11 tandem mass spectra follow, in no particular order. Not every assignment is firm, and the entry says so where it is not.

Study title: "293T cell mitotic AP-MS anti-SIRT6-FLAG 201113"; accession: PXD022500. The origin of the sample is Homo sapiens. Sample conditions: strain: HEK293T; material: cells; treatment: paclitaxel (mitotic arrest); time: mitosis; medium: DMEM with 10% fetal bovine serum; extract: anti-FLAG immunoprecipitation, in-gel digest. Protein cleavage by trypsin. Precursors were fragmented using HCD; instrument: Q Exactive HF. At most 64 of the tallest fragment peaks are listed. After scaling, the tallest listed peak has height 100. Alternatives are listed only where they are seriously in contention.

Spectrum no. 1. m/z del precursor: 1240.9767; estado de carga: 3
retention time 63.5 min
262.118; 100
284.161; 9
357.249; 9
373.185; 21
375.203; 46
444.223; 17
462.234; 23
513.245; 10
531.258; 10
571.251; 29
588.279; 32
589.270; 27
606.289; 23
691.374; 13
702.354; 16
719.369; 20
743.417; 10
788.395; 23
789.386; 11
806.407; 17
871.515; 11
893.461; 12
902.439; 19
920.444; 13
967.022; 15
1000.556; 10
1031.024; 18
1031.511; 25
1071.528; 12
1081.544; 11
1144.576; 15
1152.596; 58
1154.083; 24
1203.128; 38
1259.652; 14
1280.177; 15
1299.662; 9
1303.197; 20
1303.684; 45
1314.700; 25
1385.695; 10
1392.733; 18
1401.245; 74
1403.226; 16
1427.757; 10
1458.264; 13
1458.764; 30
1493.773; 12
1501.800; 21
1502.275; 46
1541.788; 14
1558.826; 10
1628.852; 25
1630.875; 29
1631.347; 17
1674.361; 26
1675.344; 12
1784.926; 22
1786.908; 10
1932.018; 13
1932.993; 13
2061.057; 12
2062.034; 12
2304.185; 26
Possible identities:
1) (+57.02)-FGLSSGLSNPVSLTPFQFGVSNLGQEEKKEELPK (confidence 0.75)
2) other (confidence 0.25)
Assignments: 262.12 b2 | 1401.25 y25^2 | 1152.60 y20^2 | 375.20 b3 | 1203.13 y21^2 | 588.28 b6-H2O | 1458.76 y26^2 M+1 | 2304.19 y20 | 1628.85 y14 | 1314.70 y11 | 788.40 b8-H2O | 462.23 b4 | 606.29 b6 | 1784.93 y16 | 1501.80 y27^2 | 373.19 int PFQ | 719.37 b7 | 1303.20 y23^2 | 902.44 b9-H2O | 1392.73 y25-NH3^2 | 444.22 b4-H2O | 806.41 b8 | 1541.79 y13 | 1259.65 y22^2 | 1458.26 y26^2 | 920.44 b9 | 691.37 a7 | 1932.02 y17 | 871.52 y7 | 743.42 y6 | 531.26 b5-H2O | 1427.76 y12 | 1000.56 y8 | 1299.66 b13-NH3 | 357.25 y3 | 284.16 int PVS

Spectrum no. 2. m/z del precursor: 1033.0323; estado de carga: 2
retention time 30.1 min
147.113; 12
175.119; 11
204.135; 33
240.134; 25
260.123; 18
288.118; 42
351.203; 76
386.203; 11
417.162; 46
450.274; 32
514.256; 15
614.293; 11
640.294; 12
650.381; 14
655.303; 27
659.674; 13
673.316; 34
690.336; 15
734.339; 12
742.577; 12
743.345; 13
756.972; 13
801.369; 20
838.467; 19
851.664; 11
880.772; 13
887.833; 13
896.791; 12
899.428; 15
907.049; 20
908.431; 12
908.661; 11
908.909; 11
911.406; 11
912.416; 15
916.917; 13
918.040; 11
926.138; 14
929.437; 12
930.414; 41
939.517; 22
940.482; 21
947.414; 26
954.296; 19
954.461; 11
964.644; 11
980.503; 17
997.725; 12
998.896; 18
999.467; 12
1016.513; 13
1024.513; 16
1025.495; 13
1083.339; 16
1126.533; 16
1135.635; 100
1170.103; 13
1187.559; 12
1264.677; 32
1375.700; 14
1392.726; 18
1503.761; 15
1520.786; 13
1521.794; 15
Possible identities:
1) (+57.02)-TEEKQQEPVTSTSLVFGK (confidence 0.70)
2) other (confidence 0.30)
Assignments: 1135.64 y11 | 351.20 y3 | 417.16 b3 | 288.12 b2 | 930.41 b7 | 673.32 b5 | 204.14 y2 | 1264.68 y12 | 450.27 y4 | 655.30 b5-H2O | 939.52 y9 | 801.37 b6 | 838.47 y8 | 260.12 a2 | 1392.73 y13 | 1024.51 precursor-NH3^2 | 1126.53 b9 | 912.42 b7-H2O | 1521.79 y14 M+1 | 1503.76 y14-NH3 | 650.38 y6 | 1375.70 y13-NH3 | 1520.79 y14 | 743.35 b13-NH3^2 | 147.11 y1 | 614.29 b10^2 | 386.20 int EKQ

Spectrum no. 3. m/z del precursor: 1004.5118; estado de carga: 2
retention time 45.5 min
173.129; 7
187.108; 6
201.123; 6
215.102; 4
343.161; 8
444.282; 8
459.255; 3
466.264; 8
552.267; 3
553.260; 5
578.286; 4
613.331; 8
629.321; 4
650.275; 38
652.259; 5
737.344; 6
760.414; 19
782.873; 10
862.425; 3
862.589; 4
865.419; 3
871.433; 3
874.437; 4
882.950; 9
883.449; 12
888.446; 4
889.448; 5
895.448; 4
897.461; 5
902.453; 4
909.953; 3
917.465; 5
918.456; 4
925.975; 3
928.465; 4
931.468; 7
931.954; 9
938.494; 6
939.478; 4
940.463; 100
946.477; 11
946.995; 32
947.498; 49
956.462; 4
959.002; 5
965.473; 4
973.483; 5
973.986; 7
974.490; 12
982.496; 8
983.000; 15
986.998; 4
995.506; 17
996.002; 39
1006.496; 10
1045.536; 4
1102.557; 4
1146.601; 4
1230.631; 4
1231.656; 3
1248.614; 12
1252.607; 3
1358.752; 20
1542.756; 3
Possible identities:
1) DVQIGDIVTVGEC(+57.02)RPLSK with a sodium ion in place of a proton (+21.982 Da) (unlocalised) (confidence 0.90)
Assignments: 947.50 y17^2 M+1 | 996.00 precursor-NH3^2 | 650.28 b6 | 947.00 y17^2 | 1358.75 y12 | 760.41 y6 | 995.51 precursor-H2O^2 | 1248.61 b12 | 946.48 y8 | 782.87 b14^2 | 343.16 b3 | 444.28 y4 | 173.13 int VT-CO | 931.47 b17^2 | 938.49 y17-NH3^2 | 201.12 int VT | 187.11 a2 | 889.45 y7 | 897.46 y16^2 | 1146.60 y10 | 215.10 b2 | 928.47 y8-H2O | 888.45 y16-H2O^2 | 1045.54 y9 | 862.43 b8

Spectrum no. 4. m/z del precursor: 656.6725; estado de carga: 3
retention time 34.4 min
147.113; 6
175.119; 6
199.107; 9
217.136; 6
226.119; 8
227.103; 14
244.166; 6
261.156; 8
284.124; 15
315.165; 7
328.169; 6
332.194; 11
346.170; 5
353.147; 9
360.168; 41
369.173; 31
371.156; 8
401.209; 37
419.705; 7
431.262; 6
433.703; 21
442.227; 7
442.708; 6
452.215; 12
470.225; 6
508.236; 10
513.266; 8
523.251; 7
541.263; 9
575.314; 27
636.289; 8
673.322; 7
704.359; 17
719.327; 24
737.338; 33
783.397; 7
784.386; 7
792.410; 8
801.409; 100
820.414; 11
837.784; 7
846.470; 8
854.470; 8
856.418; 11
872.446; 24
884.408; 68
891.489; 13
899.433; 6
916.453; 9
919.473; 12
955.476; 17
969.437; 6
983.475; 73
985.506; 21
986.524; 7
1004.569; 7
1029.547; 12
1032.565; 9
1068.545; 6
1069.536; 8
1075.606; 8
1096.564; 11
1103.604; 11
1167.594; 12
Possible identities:
1) (+57.02)-RFM(+15.99)QTFVLAPEGSVANK (confidence 0.70)
2) other (confidence 0.30)
Assignments: 801.41 y8 | 983.48 b7 | 884.41 b6 | 360.17 b5-H2O^2 | 401.21 y8^2 | 737.34 b5 | 369.17 b5^2 | 575.31 y6 | 719.33 b5-H2O | 872.45 y9 | 433.70 b6-H2O^2 | 955.48 a7 | 704.36 y7 | 284.12 int PEG | 227.10 int PE | 919.47 b7-CH4SO | 1167.59 b9 | 332.19 y3 | 820.41 b6-CH4SO | 1103.60 b9-CH4SO | 1096.56 b8 | 856.42 a6 | 508.24 b3 | 199.11 int PE-CO | 1032.57 b8-CH4SO | 541.26 int PEGSVA | 636.29 b4 | 371.16 int PEGS | 261.16 y2 | 783.40 y8-H2O | 784.39 y8-NH3 | 315.17 y3-NH3 | 470.23 int PEGSV | 147.11 y1 | 442.71 b6^2 | 431.26 y4

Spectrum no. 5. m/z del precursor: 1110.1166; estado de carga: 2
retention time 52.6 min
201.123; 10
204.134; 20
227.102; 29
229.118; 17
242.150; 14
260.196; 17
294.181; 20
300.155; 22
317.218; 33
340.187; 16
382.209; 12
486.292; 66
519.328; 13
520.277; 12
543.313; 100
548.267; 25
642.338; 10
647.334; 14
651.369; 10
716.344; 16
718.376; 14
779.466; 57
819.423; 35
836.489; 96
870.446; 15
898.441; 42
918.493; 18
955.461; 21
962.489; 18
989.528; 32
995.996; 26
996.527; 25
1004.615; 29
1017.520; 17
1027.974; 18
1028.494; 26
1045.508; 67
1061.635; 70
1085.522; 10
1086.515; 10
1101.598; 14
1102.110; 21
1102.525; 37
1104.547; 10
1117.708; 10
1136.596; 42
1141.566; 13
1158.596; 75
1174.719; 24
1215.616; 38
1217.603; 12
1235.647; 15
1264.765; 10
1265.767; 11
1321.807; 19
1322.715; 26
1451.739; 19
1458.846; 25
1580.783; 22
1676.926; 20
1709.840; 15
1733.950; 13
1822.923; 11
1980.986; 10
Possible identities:
1) LDALSNFHFIPKPPVPEIK(+57.02) (confidence 0.50)
2) LDALSNFHFIPK(+57.02)PPVPEIK (confidence 0.15)
3) LDALSNFHFIPKPPVPE(+57.02)IK (confidence 0.05)
4) other (confidence 0.30)
Same sequence; the site is what is uncertain.
Assignments (top candidate): 543.31 y4 | 836.49 y7 | 1158.60 b10 | 1061.64 y9 | 1045.51 b9 | 898.44 b8 | 317.22 y2 | 227.10 int PE | 1458.85 y12 | 1174.72 y10 | 300.16 b3 | 294.18 int PPV | 1676.93 b15 | 204.13 y1 | 1017.52 a9 | 229.12 b2 | 340.19 int PEI | 870.45 a8 | 1101.60 precursor-NH3^2 | 1141.57 b10-NH3 | 519.33 int PKPPV | 520.28 int PPVPE | 201.12 a2

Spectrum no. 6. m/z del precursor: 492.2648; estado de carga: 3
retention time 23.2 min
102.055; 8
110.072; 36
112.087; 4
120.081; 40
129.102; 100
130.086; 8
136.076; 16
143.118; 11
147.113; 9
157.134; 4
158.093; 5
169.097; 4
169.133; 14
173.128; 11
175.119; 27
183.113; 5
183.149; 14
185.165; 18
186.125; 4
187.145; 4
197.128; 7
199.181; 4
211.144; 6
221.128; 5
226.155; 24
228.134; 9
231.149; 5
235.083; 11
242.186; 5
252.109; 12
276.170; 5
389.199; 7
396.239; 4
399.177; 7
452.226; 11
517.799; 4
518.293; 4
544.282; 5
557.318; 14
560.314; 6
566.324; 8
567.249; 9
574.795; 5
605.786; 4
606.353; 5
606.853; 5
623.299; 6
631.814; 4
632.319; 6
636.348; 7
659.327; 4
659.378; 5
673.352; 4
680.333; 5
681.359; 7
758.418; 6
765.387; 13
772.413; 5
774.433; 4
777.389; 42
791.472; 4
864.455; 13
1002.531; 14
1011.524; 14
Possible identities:
1) LVNHFVEEFK(+57.02)R (confidence 0.50)
2) LVNHFVEE(+57.02)FKR (confidence 0.25)
3) other (confidence 0.25)
Same sequence; the site is what is uncertain.
Assignments (top candidate): 120.08 immonium F | 110.07 immonium H | 175.12 y1 | 185.17 a2 | 1011.52 y7 | 765.39 y5 | 864.46 y6 | 102.06 immonium E | 399.18 int NHF | 636.35 y4 | 623.30 y9-NH3^2 | 158.09 y1-NH3 | 574.80 y8^2 | 631.81 y9^2 | 112.09 immonium R-NH3

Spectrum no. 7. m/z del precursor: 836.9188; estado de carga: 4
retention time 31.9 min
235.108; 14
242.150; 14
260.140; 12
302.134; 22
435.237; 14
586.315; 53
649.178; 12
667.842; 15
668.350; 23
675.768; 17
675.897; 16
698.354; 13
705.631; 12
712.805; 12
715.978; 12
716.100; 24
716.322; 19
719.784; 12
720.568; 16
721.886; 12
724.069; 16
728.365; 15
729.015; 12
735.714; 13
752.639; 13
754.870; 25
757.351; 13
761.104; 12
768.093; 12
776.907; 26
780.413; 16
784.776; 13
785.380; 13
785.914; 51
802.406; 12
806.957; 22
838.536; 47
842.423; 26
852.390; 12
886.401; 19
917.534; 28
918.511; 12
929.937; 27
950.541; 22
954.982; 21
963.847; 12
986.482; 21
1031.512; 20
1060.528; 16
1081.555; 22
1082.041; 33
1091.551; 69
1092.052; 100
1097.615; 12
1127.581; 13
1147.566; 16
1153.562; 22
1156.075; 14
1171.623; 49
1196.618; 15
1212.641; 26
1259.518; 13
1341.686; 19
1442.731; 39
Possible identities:
1) TAELSGSSSTLEPIISSSAHHVTTVNSTN(+0.98)C(+57.02)KK (confidence 0.70)
2) TAELSGSSSTLEPIISSSAHHVTTVN(+0.98)STNC(+57.02)KK (confidence 0.15)
Same sequence; the site is what is uncertain.
Assignments (top candidate): 1092.05 y20^2 M+1 | 1091.55 y20^2 | 929.94 y17^2 | 842.42 y23^3 | 754.87 y13-H2O^2 | 1153.56 y10 | 302.13 b3 | 986.48 y18^2 | 1147.57 y21-NH3^2 | 435.24 y3 | 1156.08 y21^2 | 698.35 b21^3 | 852.39 y7

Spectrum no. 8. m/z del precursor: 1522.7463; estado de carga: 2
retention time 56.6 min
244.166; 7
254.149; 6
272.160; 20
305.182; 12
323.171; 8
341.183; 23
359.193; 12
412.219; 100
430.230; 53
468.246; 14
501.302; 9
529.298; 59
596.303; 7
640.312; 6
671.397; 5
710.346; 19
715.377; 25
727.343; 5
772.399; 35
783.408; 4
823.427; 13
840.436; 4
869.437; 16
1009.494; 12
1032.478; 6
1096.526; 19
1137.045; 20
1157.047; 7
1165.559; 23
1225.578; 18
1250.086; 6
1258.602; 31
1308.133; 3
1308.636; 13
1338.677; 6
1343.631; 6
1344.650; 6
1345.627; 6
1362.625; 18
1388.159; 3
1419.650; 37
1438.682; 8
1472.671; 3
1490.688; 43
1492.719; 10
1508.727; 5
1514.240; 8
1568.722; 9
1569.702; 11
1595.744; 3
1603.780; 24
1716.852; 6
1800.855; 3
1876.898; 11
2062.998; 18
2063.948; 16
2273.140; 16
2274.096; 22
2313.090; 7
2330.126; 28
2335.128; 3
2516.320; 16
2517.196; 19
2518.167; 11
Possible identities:
1) (+57.02)-ITSAVWGPLGEC(+57.02)IIAGHESGELNQYSAK (confidence 0.75)
2) other (confidence 0.25)
Assignments: 412.22 b4-H2O | 529.30 b5 | 430.23 b4 | 1490.69 y14 | 1419.65 y13 | 772.40 b7 | 1258.60 y23^2 | 2330.13 y22 | 715.38 b6 | 1603.78 y15 | 341.18 b3-H2O | 1165.56 y22^2 | 1137.05 y21^2 | 272.16 b2 | 710.35 y6 | 1096.53 y10 | 1225.58 y11 | 1362.63 y12 | 468.25 y4 | 823.43 y7 | 305.18 y3 | 1009.49 y9 | 359.19 b3 | 1876.90 y17 | 501.30 a5 | 1514.24 precursor-NH3^2 | 2313.09 y22-NH3 | 596.30 y5 | 1157.05 y22-NH3^2 | 244.17 a2 | 254.15 b2-H2O | 1250.09 y23-NH3^2 | 1716.85 y16 | 1308.13 y24^2 | 2335.13 b22 | 1472.67 y14-H2O

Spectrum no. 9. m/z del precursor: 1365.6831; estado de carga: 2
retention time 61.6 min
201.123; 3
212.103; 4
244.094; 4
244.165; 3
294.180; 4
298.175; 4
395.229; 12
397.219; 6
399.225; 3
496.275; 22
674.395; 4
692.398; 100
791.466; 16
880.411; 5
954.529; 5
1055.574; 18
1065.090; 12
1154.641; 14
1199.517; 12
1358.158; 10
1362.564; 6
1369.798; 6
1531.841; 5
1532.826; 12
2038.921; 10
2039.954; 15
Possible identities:
1) NEDEDSPNK(+57.02)LYTLVTYVPVTTFK (confidence 0.30)
2) NED(+57.02)EDSPNKLYTLVTYVPVTTFK (confidence 0.15)
3) NEDED(+57.02)SPNKLYTLVTYVPVTTFK (confidence 0.15)
4) NEDE(+57.02)DSPNKLYTLVTYVPVTTFK (confidence 0.10)
5) other (confidence 0.30)
Same sequence; the site is what is uncertain.
Assignments (top candidate): 692.40 y6 | 496.28 y4 | 1055.57 y9 | 791.47 y7 | 1154.64 y10 | 395.23 y3 | 1199.52 b10 | 1362.56 b11 | 397.22 int PNK(+57.02) | 954.53 y8 | 880.41 b15-NH3^2 | 1531.84 y13 | 212.10 int PN | 294.18 y2 | 674.40 y6-H2O | 298.18 int PVT | 244.09 b2 | 399.23 int PVTT | 201.12 int VT

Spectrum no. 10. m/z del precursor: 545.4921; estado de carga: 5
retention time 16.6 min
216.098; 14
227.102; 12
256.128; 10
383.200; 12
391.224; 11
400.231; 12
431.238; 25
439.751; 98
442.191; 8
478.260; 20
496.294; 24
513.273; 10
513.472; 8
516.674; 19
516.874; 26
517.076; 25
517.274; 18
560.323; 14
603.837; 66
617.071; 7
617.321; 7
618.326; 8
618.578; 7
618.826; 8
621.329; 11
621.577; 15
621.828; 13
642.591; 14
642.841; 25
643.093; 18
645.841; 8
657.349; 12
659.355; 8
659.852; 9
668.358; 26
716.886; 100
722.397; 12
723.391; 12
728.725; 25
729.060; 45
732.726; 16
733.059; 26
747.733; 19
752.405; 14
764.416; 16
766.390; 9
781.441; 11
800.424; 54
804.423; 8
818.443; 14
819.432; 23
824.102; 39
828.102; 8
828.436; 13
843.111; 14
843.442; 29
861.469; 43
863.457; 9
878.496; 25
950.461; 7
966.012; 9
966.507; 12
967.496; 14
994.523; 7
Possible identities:
1) VPASQPRPESK(+114.03)PESQIPPQRPQR (confidence 0.80)
2) other (confidence 0.20)
Assignments: 716.89 y12^2 | 439.75 y7^2 | 603.84 y10^2 | 861.47 y7-NH3 | 843.44 y21^3 M+1 | 668.36 y11^2 | 878.50 y7 | 431.24 y7-NH3^2 | 496.29 y8^2 | 819.43 y20^3 | 478.26 y12^3 | 747.73 y18^3 | 764.42 y6-NH3 | 843.11 y21^3 | 216.10 int SQ | 560.32 y9^2 | 383.20 y3-NH3 | 227.10 int PE | 400.23 y3 | 781.44 y6 | 391.22 y6^2 | 256.13 int PAS | 659.85 y11-NH3^2 | 442.19 int PESQ | 659.36 y11-H2O^2 | 994.52 y16^2

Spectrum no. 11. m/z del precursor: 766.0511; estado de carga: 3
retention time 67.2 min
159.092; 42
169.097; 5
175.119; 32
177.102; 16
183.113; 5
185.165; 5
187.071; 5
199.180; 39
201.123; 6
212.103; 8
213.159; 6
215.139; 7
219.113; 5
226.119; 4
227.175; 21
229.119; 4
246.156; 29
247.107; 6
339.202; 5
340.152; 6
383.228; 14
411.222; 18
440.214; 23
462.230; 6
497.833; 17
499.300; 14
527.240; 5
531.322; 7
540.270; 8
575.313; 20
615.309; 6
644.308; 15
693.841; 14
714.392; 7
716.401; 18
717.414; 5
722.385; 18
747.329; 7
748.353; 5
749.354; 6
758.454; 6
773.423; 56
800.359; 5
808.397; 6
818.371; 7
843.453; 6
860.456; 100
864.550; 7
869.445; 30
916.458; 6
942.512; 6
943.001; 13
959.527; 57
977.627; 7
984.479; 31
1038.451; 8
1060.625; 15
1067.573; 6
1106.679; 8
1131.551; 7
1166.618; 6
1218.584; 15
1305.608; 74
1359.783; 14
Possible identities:
1) (+57.02)-FSPNLDSYGWLVSGGQSGLVR (confidence 0.25)
2) FSPNLD(+57.02)SYGWLVSGGQSGLVR (confidence 0.10)
3) other (confidence 0.65)
Same sequence; the site is what is uncertain.
Assignments (top candidate): 860.46 y9 | 959.53 y10 | 773.42 y8 | 159.09 immonium W | 175.12 y1 | 440.21 int PNLD | 716.40 y7 | 177.10 a1 | 1038.45 b9 | 818.37 b7 | 531.32 y5 | 942.51 y10-NH3 | 800.36 b7-H2O